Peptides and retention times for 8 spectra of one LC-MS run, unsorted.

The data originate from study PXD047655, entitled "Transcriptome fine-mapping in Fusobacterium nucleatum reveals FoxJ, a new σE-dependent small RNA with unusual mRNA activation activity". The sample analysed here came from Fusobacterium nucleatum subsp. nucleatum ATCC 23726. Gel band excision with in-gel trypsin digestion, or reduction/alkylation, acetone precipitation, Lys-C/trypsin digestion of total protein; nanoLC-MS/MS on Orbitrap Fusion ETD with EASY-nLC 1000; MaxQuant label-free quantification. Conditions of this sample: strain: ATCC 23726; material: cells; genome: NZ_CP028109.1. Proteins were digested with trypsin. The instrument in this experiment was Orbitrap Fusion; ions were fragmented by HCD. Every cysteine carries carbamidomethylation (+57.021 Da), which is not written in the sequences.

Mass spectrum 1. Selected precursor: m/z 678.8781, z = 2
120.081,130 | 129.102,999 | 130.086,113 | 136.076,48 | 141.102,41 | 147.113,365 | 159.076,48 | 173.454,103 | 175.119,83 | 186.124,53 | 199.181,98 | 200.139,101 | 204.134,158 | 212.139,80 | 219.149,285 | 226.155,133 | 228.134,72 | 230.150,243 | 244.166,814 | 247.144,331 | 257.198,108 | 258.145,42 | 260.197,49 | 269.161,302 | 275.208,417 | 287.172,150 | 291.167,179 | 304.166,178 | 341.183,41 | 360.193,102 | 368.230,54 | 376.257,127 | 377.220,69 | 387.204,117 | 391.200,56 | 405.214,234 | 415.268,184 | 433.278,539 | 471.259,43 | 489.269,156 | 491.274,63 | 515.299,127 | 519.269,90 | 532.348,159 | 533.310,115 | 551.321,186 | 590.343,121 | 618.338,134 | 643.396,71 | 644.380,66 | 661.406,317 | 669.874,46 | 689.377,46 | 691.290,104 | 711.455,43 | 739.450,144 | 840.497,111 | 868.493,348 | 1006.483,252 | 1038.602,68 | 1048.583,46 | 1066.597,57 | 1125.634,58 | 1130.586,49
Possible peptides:
* LINRLEEPTSGK - almost certain
Ion assignments: 129.102 = y1-H2O | 130.086 = y1-NH3 | 147.113 = y1 | 186.124 = y2-H2O | 199.181 = a2 | 204.134 = y2 | 291.167 = y3 | 471.259 = y5-H2O | 489.269 = y5 | 669.874 = precursor-H2O++ | 711.455 = a6 | 739.450 = b6 | 840.497 = a7 | 868.493 = b7 | 1038.602 = a9 | 1048.583 = b9-H2O | 1066.597 = b9 | 1130.586 = y10
tR = 46.9 min

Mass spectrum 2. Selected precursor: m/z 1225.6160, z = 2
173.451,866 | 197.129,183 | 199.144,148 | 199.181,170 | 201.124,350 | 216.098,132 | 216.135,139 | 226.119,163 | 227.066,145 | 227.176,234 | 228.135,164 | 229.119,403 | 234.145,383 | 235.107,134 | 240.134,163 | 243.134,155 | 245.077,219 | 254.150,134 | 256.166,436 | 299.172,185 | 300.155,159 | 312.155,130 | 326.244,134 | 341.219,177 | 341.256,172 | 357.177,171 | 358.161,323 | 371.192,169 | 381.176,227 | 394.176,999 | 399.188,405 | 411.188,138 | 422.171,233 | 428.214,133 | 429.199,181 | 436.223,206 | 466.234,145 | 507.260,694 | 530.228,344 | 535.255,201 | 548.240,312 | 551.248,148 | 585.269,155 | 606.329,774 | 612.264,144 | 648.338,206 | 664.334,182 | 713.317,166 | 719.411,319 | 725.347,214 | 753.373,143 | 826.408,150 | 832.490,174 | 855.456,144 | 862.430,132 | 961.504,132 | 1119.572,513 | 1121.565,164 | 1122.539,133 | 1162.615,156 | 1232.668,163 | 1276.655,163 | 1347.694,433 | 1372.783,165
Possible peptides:
* DLSTMIEEAIANSENLIVICSK - almost certain
Ion assignments: 201.124 = a2 | 216.135 = y2-H2O | 229.119 = b2 | 234.145 = y2 | 256.166 = internal AIA | 299.172 = internal IAN | 326.244 = internal LIV | 341.219 = internal NLI | 357.177 = internal ENL | 394.176 = y3 | 399.188 = b4-H2O | 507.260 = y4 | 530.228 = b5-H2O | 548.240 = b5 | 606.329 = y5 | 719.411 = y6 | 832.490 = y7 | 1162.615 = y10 | 1276.655 = y11 | 1347.694 = y12
tR = 134.1 min

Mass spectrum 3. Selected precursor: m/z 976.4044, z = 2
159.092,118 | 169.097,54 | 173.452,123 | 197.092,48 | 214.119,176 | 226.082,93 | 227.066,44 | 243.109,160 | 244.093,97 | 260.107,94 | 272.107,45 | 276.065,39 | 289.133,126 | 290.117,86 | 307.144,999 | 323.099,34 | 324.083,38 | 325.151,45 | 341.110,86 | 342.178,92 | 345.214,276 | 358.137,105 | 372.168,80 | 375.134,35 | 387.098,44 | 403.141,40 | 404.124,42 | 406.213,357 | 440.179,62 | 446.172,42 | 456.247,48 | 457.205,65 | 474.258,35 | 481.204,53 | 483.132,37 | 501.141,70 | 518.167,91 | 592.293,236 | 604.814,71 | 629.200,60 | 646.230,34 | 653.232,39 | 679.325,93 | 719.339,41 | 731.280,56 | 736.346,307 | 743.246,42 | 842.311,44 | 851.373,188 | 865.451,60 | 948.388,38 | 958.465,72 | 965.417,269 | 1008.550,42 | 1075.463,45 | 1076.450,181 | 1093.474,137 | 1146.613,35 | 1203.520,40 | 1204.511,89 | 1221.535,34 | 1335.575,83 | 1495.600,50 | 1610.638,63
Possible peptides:
* VNQDCNQQNDGSWVCK - almost certain
Ion assignments: 159.092 = imm W | 197.092 = b2-NH3 | 214.119 = b2 | 243.109 = internal NQ | 244.093 = internal QD | 260.107 = internal VC | 276.065 = internal DC | 289.133 = y2-H2O | 290.117 = y2-NH3 | 307.144 = y2 | 325.151 = b3-NH3 | 342.178 = b3 | 358.137 = internal NQD | 403.141 = internal CNQ | 404.124 = internal QDC | 406.213 = y3 | 440.179 = b4-NH3 | 457.205 = b4 | 518.167 = internal NQDC | 592.293 = y4 | 679.325 = y5 | 731.280 = b6 | 736.346 = y6 | 842.311 = b7-NH3 | 851.373 = y7 | 948.388 = y8-NH3 | 965.417 = y8 | 1075.463 = y9-H2O | 1076.450 = y9-NH3 | 1093.474 = y9 | 1203.520 = y10-H2O | 1204.511 = y10-NH3 | 1221.535 = y10 | 1335.575 = y11 | 1495.600 = y12 | 1610.638 = y13
tR = 49.4 min

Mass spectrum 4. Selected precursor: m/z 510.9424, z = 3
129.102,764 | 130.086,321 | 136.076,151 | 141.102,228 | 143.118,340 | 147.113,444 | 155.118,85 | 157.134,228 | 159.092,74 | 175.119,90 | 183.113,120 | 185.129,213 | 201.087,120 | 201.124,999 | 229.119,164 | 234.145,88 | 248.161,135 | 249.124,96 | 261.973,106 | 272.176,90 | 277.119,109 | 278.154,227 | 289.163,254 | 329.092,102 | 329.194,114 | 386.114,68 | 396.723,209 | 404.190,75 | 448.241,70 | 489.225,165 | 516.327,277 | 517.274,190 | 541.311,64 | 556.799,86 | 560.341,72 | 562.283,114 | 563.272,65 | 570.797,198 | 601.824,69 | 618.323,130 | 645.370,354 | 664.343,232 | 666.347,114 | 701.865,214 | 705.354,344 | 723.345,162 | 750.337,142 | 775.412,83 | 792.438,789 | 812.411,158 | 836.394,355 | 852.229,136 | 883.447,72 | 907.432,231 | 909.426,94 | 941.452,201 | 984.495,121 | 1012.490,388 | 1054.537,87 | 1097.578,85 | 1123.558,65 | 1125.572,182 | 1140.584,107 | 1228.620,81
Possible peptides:
* KAEAIRPMNELMK - almost certain
Ion assignments: 129.102 = y1-H2O | 130.086 = y1-NH3 | 147.113 = y1 | 183.113 = b2-NH3 | 278.154 = y2 | 562.283 = b10-NH3++ | 570.797 = b10++ | 601.824 = y10++ | 666.347 = y11++ | 701.865 = y12++ | 1123.558 = b10-NH3 | 1140.584 = b10
tR = 58.5 min

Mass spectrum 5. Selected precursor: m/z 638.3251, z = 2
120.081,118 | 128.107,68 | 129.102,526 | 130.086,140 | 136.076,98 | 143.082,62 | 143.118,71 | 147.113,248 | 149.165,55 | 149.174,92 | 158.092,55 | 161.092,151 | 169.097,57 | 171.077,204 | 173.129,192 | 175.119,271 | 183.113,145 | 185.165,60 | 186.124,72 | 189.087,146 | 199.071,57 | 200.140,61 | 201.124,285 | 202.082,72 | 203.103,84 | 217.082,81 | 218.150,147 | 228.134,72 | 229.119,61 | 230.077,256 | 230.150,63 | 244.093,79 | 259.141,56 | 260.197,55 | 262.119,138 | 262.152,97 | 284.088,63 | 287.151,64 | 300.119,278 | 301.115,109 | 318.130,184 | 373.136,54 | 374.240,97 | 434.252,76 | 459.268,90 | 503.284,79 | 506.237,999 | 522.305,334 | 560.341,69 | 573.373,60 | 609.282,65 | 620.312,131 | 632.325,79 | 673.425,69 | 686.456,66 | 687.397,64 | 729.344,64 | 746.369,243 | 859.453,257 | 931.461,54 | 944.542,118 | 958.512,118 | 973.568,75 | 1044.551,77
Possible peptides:
* TSEVINEENLK - almost certain
Ion assignments: 129.102 = y1-H2O | 130.086 = y1-NH3 | 147.113 = y1 | 161.092 = a2 | 171.077 = b2-H2O | 189.087 = b2 | 260.197 = y2 | 300.119 = b3-H2O | 318.130 = b3 | 373.136 = internal NEE | 374.240 = y3 | 503.284 = y4 | 632.325 = y5 | 729.344 = y6-NH3 | 746.369 = y6 | 859.453 = y7
tR = 53.0 min

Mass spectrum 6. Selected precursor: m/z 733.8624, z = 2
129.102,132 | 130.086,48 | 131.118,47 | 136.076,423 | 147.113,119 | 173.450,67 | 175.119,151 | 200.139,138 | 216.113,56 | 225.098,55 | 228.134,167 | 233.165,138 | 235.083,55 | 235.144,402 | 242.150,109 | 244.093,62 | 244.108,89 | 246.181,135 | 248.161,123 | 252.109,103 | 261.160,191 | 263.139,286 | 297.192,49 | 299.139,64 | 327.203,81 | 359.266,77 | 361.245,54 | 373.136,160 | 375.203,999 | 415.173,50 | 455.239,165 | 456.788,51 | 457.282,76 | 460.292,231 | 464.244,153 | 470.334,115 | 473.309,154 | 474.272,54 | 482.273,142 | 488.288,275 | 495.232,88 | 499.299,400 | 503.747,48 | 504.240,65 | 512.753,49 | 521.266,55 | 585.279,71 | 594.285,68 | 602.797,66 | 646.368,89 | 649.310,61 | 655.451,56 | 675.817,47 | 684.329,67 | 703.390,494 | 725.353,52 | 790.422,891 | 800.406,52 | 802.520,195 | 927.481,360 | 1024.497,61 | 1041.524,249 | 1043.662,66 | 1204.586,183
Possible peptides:
* VYYNHSGFPGGIR - almost certain
Ion assignments: 136.076 = imm Y | 175.119 = y1 | 225.098 = internal HS | 228.134 = internal GGI | 235.144 = a2 | 252.109 = internal NH | 263.139 = b2 | 415.173 = internal YNH | 455.239 = y9-H2O++ | 464.244 = y9++ | 482.273 = y5-NH3 | 499.299 = y5 | 512.753 = y10-NH3++ | 521.266 = y10++ | 594.285 = y11-NH3++ | 602.797 = y11++ | 646.368 = y6 | 675.817 = y12-NH3++ | 684.329 = y12++ | 703.390 = y7 | 725.353 = precursor-NH3++ | 790.422 = y8 | 927.481 = y9 | 1024.497 = y10-NH3 | 1041.524 = y10 | 1204.586 = y11
tR = 64.5 min

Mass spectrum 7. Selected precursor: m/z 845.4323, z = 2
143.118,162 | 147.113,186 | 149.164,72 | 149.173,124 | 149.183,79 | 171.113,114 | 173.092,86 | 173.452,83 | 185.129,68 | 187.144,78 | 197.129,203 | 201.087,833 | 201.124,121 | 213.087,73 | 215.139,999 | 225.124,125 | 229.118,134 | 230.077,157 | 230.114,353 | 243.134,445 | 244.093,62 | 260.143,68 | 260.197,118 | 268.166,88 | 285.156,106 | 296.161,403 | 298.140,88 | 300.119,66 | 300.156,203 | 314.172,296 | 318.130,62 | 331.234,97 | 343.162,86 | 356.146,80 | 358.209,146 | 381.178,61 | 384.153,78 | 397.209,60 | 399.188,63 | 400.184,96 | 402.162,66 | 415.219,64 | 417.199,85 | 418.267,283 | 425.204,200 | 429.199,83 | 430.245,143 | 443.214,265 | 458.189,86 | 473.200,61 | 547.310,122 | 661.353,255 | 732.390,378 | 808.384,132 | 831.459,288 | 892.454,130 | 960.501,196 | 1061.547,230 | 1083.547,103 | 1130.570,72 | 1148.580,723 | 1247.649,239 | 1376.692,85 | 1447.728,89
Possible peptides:
* EIAEVSTEVANESAIK - almost certain
Ion assignments: 143.118 = internal VA-CO | 147.113 = y1 | 171.113 = internal VA | 173.092 = internal AE-CO | 185.129 = internal IA | 201.087 = internal AE | 201.124 = internal EV-CO | 215.139 = a2 | 225.124 = b2-H2O | 229.118 = internal EV | 243.134 = b2 | 244.093 = internal NE | 260.197 = y2 | 285.156 = internal VAN | 296.161 = b3-H2O | 300.119 = internal STE-H2O | 300.156 = internal AEV | 314.172 = b3 | 318.130 = internal STE | 331.234 = y3 | 402.162 = internal ANES | 415.219 = a4 | 417.199 = internal EVST | 418.267 = y4 | 425.204 = b4-H2O | 443.214 = b4 | 547.310 = y5 | 661.353 = y6 | 732.390 = y7 | 831.459 = y8 | 960.501 = y9 | 1061.547 = y10 | 1130.570 = y11-H2O | 1148.580 = y11 | 1247.649 = y12 | 1376.692 = y13 | 1447.728 = y14
tR = 71.6 min

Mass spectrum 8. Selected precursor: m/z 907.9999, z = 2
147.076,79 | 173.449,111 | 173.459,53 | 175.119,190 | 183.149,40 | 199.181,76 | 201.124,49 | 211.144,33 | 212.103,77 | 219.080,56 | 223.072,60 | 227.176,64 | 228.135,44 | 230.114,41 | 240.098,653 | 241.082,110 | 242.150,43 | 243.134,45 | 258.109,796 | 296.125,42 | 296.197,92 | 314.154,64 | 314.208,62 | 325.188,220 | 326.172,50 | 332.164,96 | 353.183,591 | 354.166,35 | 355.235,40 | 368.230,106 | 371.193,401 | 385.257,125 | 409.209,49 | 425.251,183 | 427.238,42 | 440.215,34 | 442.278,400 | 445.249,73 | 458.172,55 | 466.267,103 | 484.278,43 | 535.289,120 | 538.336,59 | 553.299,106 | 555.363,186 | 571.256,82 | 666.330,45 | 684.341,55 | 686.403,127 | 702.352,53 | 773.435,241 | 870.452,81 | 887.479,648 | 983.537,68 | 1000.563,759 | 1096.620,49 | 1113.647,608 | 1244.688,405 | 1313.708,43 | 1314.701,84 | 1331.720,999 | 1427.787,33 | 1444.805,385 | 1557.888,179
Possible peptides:
* EQLLSMLLNSMLGPIR - almost certain
Ion assignments: 175.119 = y1 | 183.149 = internal PI-CO | 199.181 = internal LL-CO | 201.124 = internal LS | 211.144 = internal PI | 219.080 = internal SM | 227.176 = internal LL | 228.135 = internal LN | 230.114 = a2 | 240.098 = b2-H2O | 241.082 = b2-NH3 | 242.150 = internal QL | 258.109 = b2 | 296.197 = internal LLS-H2O | 314.154 = internal LSM-H2O | 314.208 = internal LLS | 332.164 = internal LSM | 353.183 = b3-H2O | 354.166 = b3-NH3 | 355.235 = internal QLL | 368.230 = y3-NH3 | 371.193 = b3 | 385.257 = y3 | 425.251 = y4-NH3 | 442.278 = y4 | 445.249 = internal LLSM | 466.267 = b4-H2O | 484.278 = b4 | 538.336 = y5-NH3 | 553.299 = b5-H2O | 555.363 = y5 | 684.341 = b6-H2O | 686.403 = y6 | 702.352 = b6 | 773.435 = y7 | 870.452 = y8-NH3 | 887.479 = y8 | 983.537 = y9-NH3 | 1000.563 = y9 | 1096.620 = y10-NH3 | 1113.647 = y10 | 1244.688 = y11 | 1313.708 = y12-H2O | 1314.701 = y12-NH3 | 1331.720 = y12 | 1427.787 = y13-NH3 | 1444.805 = y13 | 1557.888 = y14
tR = 133.3 min